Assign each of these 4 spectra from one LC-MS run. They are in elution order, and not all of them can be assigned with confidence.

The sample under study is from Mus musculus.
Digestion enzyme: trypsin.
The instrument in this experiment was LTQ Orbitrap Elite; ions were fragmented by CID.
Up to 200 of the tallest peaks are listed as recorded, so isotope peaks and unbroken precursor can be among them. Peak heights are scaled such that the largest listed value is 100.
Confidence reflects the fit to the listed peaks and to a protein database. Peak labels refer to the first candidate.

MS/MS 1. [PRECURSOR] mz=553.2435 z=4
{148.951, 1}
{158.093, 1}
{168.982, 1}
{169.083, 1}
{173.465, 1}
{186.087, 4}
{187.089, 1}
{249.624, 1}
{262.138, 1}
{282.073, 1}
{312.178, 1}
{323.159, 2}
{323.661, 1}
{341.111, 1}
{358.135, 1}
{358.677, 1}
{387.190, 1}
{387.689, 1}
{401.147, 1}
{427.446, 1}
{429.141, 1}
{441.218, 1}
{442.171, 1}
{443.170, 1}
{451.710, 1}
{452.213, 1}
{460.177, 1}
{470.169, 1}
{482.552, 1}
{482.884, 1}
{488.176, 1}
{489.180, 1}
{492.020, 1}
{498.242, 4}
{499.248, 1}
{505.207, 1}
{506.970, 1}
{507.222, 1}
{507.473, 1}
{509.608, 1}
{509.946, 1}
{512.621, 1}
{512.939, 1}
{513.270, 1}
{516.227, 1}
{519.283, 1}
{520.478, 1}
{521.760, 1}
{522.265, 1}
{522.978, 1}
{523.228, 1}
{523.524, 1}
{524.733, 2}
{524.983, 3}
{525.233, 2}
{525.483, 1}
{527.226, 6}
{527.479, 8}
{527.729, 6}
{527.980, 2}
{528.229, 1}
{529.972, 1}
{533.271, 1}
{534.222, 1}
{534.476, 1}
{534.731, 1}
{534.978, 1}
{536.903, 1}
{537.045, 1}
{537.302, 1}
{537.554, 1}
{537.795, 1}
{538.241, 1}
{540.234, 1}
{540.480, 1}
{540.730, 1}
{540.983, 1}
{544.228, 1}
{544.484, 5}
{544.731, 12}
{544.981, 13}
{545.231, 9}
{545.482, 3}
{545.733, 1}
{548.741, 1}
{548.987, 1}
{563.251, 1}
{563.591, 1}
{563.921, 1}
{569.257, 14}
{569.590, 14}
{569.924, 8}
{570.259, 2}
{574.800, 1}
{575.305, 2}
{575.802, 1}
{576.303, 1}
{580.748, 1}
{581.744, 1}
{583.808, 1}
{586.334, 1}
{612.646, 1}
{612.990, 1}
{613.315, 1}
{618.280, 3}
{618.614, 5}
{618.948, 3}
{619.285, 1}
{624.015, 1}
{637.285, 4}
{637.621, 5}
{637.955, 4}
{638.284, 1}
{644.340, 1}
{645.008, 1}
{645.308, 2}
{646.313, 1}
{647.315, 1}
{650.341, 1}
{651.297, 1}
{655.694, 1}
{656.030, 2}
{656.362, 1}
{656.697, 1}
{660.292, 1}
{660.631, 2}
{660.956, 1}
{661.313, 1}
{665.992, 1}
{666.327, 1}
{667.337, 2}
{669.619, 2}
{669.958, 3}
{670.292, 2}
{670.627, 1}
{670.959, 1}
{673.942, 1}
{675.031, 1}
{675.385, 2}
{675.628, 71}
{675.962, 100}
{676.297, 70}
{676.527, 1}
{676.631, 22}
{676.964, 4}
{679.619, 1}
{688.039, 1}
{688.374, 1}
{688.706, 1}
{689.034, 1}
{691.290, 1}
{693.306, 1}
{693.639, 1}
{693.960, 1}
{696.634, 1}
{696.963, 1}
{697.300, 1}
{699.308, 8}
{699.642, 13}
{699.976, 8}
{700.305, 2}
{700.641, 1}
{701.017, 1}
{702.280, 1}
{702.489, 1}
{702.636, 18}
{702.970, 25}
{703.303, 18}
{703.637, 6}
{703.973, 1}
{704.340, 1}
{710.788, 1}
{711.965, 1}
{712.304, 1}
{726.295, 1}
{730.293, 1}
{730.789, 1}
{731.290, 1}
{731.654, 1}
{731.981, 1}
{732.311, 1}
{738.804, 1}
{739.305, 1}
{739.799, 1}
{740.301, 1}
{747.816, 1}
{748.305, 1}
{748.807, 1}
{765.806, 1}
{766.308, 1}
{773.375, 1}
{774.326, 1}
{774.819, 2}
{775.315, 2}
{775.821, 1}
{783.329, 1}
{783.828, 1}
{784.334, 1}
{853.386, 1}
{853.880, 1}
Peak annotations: [(675.96, "y17+++ iso1"), (675.63, "y17+++"), (676.30, "y17+++ iso2"), (676.63, "y17+++ iso3"), (569.59, "y14+++ iso1"), (569.26, "y14+++"), (699.64, "y18+++ iso1"), (699.98, "y18+++ iso2"), (699.31, "y18+++"), (569.92, "y14+++ iso2"), (637.62, "y16+++ iso1"), (618.61, "y15+++ iso1"), (637.96, "y16+++ iso2"), (637.29, "y16+++"), (498.24, "y4"), (186.09, "b2"), (618.28, "y15+++"), (524.98, "y18++++ iso1"), (618.95, "y15+++ iso2"), (525.23, "y18++++ iso2"), (645.31, "y5"), (700.31, "y18+++ iso3"), (570.26, "y14+++ iso3"), (524.73, "y18++++"), (774.82, "b14-NH3++"), (323.16, "y5++"), (775.32, "b14-NH3++ iso1"), (488.18, "b5-NH3"), (774.33, "b14-H2O++"), (853.39, "y14++"), (387.19, "y7++"), (646.31, "y5 iso1"), (516.23, "y9++"), (638.28, "y16+++ iso3"), (499.25, "y4 iso1"), (323.66, "y5++ iso1"), (783.33, "b14++"), (451.71, "y8++"), (312.18, "y2"), (619.29, "y15+++ iso3"), (783.83, "b14++ iso1"), (249.62, "y4++"), (482.88, "y12+++ iso1"), (738.80, "b13-H2O++"), (525.48, "y18++++ iso3"), (358.68, "y6++"), (387.69, "y7++ iso1"), (548.99, "prec-NH3++++"), (536.90, "y13+++"), (548.74, "prec-H2O++++"), (489.18, "b5-NH3 iso1"), (773.38, "y7"), (358.14, "b4"), (775.82, "b14-NH3++ iso2"), (441.22, "y3"), (506.97, "y17++++"), (784.33, "b14++ iso2"), (187.09, "b2 iso1"), (747.82, "b13++"), (482.55, "y12+++"), (710.79, "b12-NH3++"), (505.21, "b5"), (452.21, "y8++ iso1"), (507.22, "y9-H2O++"), (581.74, "b10-NH3++"), (647.32, "y5 iso2"), (580.75, "y10++"), (158.09, "a2"), (341.11, "b4-NH3")]
Match: NAN[Deamidated]GFPYREEEEGAFGEHR (favoured, 75%)

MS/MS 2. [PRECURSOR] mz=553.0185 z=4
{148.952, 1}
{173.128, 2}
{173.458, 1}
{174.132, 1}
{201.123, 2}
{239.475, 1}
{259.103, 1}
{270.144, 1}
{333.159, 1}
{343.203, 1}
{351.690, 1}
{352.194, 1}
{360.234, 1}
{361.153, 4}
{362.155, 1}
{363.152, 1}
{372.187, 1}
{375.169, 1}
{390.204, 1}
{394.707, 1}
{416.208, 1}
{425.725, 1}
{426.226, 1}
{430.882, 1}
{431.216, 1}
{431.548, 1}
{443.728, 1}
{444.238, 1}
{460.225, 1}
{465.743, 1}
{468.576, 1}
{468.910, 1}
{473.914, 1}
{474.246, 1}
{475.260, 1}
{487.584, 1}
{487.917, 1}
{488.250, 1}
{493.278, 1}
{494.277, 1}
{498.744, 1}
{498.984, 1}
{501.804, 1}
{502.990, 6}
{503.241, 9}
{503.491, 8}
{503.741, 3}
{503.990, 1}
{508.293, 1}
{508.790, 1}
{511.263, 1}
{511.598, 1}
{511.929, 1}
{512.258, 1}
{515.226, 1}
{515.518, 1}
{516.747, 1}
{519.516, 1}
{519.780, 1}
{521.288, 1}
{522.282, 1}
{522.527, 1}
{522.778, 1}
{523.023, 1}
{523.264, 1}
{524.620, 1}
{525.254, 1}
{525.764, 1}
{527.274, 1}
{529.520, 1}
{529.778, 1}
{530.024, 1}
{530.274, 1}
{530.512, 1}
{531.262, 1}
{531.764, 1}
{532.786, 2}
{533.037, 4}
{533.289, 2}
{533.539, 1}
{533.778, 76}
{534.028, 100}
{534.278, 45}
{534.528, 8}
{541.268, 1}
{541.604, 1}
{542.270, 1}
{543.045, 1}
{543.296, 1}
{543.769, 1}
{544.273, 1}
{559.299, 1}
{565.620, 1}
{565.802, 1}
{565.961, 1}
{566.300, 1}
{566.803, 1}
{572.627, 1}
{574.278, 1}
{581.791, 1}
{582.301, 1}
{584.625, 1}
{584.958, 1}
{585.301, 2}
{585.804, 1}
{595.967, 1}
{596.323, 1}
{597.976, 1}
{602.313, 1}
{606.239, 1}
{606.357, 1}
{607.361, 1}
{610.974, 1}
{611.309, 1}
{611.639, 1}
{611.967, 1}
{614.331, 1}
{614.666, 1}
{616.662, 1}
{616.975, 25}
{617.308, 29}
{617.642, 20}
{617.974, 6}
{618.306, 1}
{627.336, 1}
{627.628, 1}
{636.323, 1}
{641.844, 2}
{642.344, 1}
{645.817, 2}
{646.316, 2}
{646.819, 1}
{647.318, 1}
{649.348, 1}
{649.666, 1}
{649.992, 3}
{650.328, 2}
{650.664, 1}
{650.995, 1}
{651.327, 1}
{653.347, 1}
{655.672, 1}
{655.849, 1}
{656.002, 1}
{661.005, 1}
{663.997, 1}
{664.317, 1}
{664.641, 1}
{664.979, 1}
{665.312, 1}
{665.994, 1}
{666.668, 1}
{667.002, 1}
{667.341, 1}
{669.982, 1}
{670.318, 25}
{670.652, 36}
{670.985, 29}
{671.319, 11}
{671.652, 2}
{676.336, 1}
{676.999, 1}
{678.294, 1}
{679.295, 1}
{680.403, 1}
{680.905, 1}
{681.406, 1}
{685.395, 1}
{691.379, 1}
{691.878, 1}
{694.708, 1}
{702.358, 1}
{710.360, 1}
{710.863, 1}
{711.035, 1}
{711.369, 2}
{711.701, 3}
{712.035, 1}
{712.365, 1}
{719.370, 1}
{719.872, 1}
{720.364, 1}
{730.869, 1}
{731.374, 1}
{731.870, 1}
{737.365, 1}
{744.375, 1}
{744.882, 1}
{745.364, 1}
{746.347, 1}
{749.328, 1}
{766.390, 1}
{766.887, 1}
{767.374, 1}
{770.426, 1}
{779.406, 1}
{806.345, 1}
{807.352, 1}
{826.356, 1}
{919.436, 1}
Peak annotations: [(670.65, "y18+++ iso1"), (670.99, "y18+++ iso2"), (617.31, "y17+++ iso1"), (670.32, "y18+++"), (616.98, "y17+++"), (617.64, "y17+++ iso2"), (671.32, "y18+++ iso3"), (503.24, "y18++++ iso1"), (503.49, "y18++++ iso2"), (617.97, "y17+++ iso3"), (502.99, "y18++++"), (361.15, "b3"), (503.74, "y18++++ iso3"), (173.13, "a2"), (645.82, "y11++"), (201.12, "b2"), (646.32, "y11++ iso1"), (730.87, "y13++"), (731.37, "y13++ iso1"), (565.80, "y10++"), (678.29, "b6"), (511.26, "y14+++"), (806.35, "b8"), (362.16, "b3 iso1"), (511.60, "y14+++ iso1"), (731.87, "y13++ iso2"), (646.82, "y11++ iso2"), (487.58, "y13+++"), (566.30, "y10++ iso1"), (430.88, "y11+++"), (487.92, "y13+++ iso1"), (531.26, "y19++++"), (508.29, "y9++"), (766.39, "y14++"), (749.33, "b7"), (584.96, "y16+++ iso1"), (488.25, "y13+++ iso2"), (584.63, "y16+++"), (431.22, "y11+++ iso1"), (679.30, "b6 iso1"), (766.89, "y14++ iso1"), (647.32, "y11++ iso3"), (685.40, "y6"), (566.80, "y10++ iso2"), (511.93, "y14+++ iso2"), (702.36, "y12++"), (919.44, "b9"), (360.23, "y3"), (807.35, "b8 iso1"), (475.26, "y4"), (508.79, "y9++ iso1"), (333.16, "a3"), (431.55, "y11+++ iso2"), (468.91, "y12+++ iso1"), (468.58, "y12+++"), (565.62, "y15+++"), (515.23, "b5"), (174.13, "a2 iso1"), (343.20, "y6++")]
Match: SLC[Carbamidomethyl]PGYAGLC[Carbamidomethyl]DAMKPIDGRK (favoured, 80%)

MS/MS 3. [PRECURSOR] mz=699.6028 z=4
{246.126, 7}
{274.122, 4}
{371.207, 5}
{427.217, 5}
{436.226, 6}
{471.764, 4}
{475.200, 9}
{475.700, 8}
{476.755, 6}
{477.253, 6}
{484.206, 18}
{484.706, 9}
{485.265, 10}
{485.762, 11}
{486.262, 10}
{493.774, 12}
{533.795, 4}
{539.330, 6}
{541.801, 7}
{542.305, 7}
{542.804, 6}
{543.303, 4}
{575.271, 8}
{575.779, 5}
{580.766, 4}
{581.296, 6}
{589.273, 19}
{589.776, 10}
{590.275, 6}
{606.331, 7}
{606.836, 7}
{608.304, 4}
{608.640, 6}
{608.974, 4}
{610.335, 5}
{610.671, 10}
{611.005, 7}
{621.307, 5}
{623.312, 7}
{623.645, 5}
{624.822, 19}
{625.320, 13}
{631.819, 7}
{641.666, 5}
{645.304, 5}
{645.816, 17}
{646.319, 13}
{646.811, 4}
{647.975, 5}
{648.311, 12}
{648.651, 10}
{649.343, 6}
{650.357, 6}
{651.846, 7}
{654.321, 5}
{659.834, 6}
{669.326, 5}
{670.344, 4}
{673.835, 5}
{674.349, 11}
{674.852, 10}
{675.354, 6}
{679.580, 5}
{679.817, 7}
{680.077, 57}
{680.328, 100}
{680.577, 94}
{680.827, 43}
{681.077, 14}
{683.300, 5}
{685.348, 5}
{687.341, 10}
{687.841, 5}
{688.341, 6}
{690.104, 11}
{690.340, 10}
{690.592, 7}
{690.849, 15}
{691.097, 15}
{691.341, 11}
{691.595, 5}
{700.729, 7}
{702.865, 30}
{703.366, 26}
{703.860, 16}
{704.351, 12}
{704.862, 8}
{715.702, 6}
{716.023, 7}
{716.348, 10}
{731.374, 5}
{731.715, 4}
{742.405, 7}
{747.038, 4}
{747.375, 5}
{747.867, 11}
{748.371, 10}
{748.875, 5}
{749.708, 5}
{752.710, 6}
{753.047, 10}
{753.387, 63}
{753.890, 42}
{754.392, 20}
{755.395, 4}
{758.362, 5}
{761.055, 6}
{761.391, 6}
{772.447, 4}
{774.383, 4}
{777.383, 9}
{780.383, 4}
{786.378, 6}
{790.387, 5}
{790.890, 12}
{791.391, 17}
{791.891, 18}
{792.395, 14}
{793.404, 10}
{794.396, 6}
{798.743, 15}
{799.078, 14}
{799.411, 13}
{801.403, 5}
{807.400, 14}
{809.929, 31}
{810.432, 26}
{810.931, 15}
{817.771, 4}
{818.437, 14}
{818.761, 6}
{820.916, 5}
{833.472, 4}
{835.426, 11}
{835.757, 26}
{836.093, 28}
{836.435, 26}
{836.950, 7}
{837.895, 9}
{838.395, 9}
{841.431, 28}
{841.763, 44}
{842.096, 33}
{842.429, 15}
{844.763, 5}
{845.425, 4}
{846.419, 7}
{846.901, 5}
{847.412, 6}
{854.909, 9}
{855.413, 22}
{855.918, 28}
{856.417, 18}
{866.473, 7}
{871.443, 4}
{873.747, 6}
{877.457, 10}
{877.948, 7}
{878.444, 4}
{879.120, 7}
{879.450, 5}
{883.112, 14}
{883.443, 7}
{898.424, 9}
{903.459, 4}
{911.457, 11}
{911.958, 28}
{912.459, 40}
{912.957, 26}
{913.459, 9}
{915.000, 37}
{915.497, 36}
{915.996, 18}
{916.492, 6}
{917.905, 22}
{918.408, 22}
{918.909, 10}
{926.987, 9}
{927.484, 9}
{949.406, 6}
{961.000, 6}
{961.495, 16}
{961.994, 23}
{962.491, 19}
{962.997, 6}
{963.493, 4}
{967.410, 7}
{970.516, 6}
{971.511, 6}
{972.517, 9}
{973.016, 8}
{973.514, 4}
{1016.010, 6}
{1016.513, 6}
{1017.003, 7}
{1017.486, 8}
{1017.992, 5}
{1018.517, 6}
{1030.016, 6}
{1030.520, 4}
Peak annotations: [(753.39, "y14++"), (841.76, "y23+++ iso1"), (753.89, "y14++ iso1"), (915.00, "y17++"), (915.50, "y17++ iso1"), (842.10, "y23+++ iso2"), (809.93, "y15++"), (702.87, "y13++"), (841.43, "y23+++"), (810.43, "y15++ iso1"), (703.37, "y13++ iso1"), (754.39, "y14++ iso2"), (624.82, "y11++"), (589.27, "b10++"), (916.00, "y17++ iso2"), (484.21, "b8++"), (645.82, "b11++"), (810.93, "y15++ iso2"), (842.43, "y23+++ iso3"), (798.74, "y22+++"), (799.08, "y22+++ iso1"), (625.32, "y11++ iso1"), (646.32, "b11++ iso1"), (799.41, "y22+++ iso2"), (674.35, "y12++"), (485.76, "y8-NH3++"), (589.78, "b10++ iso1"), (674.85, "y12++ iso1"), (610.67, "y17+++ iso1"), (687.34, "b12-H2O++"), (486.26, "y8-NH3++ iso1"), (485.27, "y8-H2O++"), (475.20, "b8-H2O++"), (484.71, "b8++ iso1"), (972.52, "y18++"), (475.70, "b8-H2O++ iso1"), (973.02, "y18++ iso1"), (879.12, "y24+++"), (246.13, "a2"), (611.01, "y17+++ iso2"), (967.41, "b8"), (866.47, "y16++"), (916.49, "y17++ iso3"), (590.28, "b10++ iso2"), (688.34, "b12-H2O++ iso2"), (675.35, "y12++ iso2"), (581.30, "y10++"), (971.51, "y8-NH3 iso1"), (970.52, "y8-NH3"), (949.41, "b8-H2O"), (687.84, "b12-H2O++ iso1"), (879.45, "y24+++ iso1"), (610.34, "y17+++"), (580.77, "b10-NH3++"), (274.12, "b2"), (772.45, "y6"), (774.38, "b14++"), (973.51, "y18++ iso2")]
Match: C[Carbamidomethyl]LQNAQHDPLLTGVSSSTNPFRPQK (secure, 99%)
Mods: carbamidomethylation on C1 | Explained intensity: 35% | Protein match: Guanine nucleotide-binding protein G(I)/G(S)/G(O) subunit gamma-5 (Gng5, Q80SZ7) | Specificity: one end was not made by the enzyme

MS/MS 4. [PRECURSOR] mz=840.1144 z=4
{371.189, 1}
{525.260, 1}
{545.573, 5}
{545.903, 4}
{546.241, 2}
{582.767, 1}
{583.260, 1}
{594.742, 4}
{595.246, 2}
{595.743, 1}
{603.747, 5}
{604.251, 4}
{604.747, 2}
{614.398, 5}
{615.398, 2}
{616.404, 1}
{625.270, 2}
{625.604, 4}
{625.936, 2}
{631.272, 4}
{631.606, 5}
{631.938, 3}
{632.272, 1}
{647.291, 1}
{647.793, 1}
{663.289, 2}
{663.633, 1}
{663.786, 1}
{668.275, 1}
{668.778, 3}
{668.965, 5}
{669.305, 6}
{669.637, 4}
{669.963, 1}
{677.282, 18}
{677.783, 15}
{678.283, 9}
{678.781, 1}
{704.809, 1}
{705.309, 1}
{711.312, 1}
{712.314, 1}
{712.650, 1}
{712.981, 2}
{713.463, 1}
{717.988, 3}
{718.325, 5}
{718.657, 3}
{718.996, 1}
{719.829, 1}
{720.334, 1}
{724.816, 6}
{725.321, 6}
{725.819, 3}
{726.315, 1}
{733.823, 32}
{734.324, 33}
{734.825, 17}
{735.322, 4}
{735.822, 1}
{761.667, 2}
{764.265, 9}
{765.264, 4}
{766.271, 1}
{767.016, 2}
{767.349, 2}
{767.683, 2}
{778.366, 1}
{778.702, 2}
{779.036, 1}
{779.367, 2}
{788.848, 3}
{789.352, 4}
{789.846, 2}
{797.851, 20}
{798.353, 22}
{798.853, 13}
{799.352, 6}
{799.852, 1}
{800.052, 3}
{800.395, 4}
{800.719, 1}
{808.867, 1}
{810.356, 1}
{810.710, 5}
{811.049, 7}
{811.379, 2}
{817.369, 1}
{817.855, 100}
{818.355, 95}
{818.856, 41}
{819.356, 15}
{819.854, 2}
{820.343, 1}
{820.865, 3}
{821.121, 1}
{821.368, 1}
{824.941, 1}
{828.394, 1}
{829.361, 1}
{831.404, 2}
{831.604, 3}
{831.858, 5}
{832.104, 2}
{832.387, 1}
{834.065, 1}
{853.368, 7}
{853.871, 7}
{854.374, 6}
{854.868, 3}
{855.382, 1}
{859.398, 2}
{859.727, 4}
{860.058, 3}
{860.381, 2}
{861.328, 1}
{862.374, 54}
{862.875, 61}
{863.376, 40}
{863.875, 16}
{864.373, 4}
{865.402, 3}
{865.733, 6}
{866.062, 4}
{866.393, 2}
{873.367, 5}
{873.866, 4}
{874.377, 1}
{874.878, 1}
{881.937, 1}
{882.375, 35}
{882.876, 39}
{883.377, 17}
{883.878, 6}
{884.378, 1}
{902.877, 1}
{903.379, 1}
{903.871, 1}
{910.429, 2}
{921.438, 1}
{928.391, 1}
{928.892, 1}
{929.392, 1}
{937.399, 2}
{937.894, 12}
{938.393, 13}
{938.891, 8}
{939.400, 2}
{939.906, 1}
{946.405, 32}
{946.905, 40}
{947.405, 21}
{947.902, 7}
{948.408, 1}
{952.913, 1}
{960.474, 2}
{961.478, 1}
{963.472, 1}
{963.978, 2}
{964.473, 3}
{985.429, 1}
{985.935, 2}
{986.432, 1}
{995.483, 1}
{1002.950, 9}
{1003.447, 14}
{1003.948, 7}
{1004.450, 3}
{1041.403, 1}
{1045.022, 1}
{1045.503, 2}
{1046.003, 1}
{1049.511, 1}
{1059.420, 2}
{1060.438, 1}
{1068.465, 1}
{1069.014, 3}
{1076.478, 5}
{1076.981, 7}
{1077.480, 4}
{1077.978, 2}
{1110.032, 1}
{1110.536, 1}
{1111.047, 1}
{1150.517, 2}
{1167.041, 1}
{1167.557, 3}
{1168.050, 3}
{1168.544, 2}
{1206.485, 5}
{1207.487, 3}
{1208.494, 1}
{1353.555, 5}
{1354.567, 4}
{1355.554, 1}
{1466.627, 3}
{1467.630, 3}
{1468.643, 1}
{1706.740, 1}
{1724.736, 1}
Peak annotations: [(817.86, "y15++"), (818.36, "y28++++"), (862.88, "b14++ iso1"), (862.37, "b14++"), (946.91, "y17++ iso1"), (863.38, "b14++ iso2"), (882.88, "y16++ iso1"), (882.38, "y16++"), (734.32, "b12++ iso1"), (946.41, "y17++"), (733.82, "b12++"), (798.35, "b13++ iso1"), (947.41, "y17++ iso2"), (797.85, "b13++"), (677.28, "b11++"), (883.38, "y16++ iso2"), (734.83, "b12++ iso2"), (863.88, "b14++ iso3"), (677.78, "b11++ iso1"), (1003.45, "y18++ iso1"), (938.39, "y17-NH3++ iso1"), (798.85, "b13++ iso2"), (937.89, "y17-NH3++"), (1002.95, "y18++"), (678.28, "b11++ iso2"), (764.27, "b6"), (938.89, "y17-NH3++ iso2"), (1003.95, "y18++ iso2"), (853.87, "b14-H2O++ iso1"), (853.37, "b14-H2O++"), (1076.98, "y19++ iso1"), (947.90, "y17++ iso3"), (883.88, "y16++ iso3"), (865.73, "y23+++ iso1"), (669.31, "y18+++ iso1"), (854.37, "b14-H2O++ iso2"), (799.35, "b13++ iso3"), (725.32, "b12-H2O++ iso1"), (724.82, "b12-H2O++"), (545.57, "y15+++"), (631.61, "y17+++ iso1"), (603.75, "b10++"), (1076.48, "y19++"), (1206.49, "b10"), (873.37, "y16-H2O++"), (1353.56, "b11"), (718.33, "y19+++ iso1"), (668.97, "y18+++"), (631.27, "y17+++"), (594.74, "b10-H2O++"), (735.32, "b12++ iso3"), (866.06, "y23+++ iso2"), (789.35, "b13-H2O++ iso1"), (1077.48, "y19++ iso2"), (545.90, "y15+++ iso1"), (669.64, "y18+++ iso2"), (604.25, "b10++ iso1"), (1354.57, "b11 iso1"), (765.26, "b6 iso1"), (873.87, "y16-H2O++ iso1"), (865.40, "y23+++"), (854.87, "b14-H2O++ iso3"), (788.85, "b13-H2O++"), (1207.49, "b10 iso1"), (1467.63, "b12 iso1"), (718.66, "y19+++ iso2"), (631.94, "y17+++ iso2"), (717.99, "y19+++"), (1466.63, "b12"), (725.82, "b12-H2O++ iso2"), (1004.45, "y18++ iso3"), (767.02, "y20+++"), (1077.98, "y19++ iso3"), (1059.42, "b9"), (595.25, "b10-H2O++ iso1"), (767.35, "y20+++ iso1"), (767.68, "y20+++ iso2"), (866.39, "y23+++ iso3"), (939.40, "y17-NH3++ iso3"), (546.24, "y15+++ iso2"), (604.75, "b10++ iso2"), (937.40, "y17-H2O++"), (668.28, "b11-H2O++"), (719.00, "y19+++ iso3"), (678.78, "b11++ iso3"), (647.29, "y12++"), (1208.49, "b10 iso2"), (1468.64, "b12 iso2"), (632.27, "y17+++ iso3"), (647.79, "y12++ iso1"), (766.27, "b6 iso2"), (582.77, "y11++"), (726.32, "b12-H2O++ iso3"), (525.26, "y10++"), (704.81, "y13++"), (595.74, "b10-H2O++ iso2"), (371.19, "int LQE"), (1049.51, "y10"), (861.33, "b7"), (1041.40, "b9-H2O"), (705.31, "y13++ iso1")]
Match: SC[Carbamidomethyl]SHYEPPTFFLQEPEDEDFEGVRN[Deamidated]GGGR (favoured, 75%)